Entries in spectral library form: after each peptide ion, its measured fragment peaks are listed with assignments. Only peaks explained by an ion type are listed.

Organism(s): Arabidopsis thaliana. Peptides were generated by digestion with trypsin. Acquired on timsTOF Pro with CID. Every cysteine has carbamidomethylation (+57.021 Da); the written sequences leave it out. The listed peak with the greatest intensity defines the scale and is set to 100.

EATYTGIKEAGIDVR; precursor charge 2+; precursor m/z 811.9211
	274.19: 54 = y2
	389.22: 18 = y3
	548.24: 28 = b5-H2O
	579.83: 41 = y11^2
	605.27: 10 = b6-H2O
	630.37: 100 = y6
	661.36: 29 = y12^2
	711.89: 48 = y13^2
	718.35: 15 = b7-H2O
	747.42: 29 = y14^2
	759.40: 19 = y7
	1057.62: 20 = y10
	1321.72: 14 = y12
	1349.68: 26 = b13
Confidence: 0.99